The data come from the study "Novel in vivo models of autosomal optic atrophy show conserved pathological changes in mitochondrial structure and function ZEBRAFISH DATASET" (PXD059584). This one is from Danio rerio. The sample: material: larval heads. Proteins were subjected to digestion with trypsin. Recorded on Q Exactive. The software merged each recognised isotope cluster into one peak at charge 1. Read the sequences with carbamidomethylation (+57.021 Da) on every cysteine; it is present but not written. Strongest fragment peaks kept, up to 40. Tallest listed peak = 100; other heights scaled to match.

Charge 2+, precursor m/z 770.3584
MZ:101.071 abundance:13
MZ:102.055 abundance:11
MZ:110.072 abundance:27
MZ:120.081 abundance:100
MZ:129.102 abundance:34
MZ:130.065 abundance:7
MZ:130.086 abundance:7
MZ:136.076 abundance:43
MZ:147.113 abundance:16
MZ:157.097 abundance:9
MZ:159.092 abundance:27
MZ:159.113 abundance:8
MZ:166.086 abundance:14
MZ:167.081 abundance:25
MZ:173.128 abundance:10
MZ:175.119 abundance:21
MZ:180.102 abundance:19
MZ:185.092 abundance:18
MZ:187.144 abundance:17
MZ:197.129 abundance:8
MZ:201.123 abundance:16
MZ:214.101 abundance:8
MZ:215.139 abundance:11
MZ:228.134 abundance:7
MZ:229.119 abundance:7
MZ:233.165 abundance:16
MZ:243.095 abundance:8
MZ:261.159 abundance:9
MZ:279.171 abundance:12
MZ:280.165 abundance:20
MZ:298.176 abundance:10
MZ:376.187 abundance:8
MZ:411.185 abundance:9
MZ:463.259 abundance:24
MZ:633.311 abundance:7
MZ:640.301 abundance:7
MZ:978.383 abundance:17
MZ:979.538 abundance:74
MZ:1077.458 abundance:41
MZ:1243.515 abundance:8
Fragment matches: y1 +F 166.086 | y2 +L 279.171 | y4 +PS 463.259 | b5 633.311 | b8 +DDD 978.383 | b9 +V 1077.458 | y2-H2O 261.159 | internal-PSL-H2O 280.165 | internal-PSL 298.176 | imm E 102.055 | imm F 120.081
Interpretation: KMEIMDDDVPSLF
P(correct): 90%
Calculated mass: 1538.6997 Da | Mass error: +1.7 ppm | Share of listed intensity explained: 35% | Bond coverage: 5 of 12 | Observed mass: 1538.702 Da | Order not fixed by the main ion series: K1-M5, P10-S11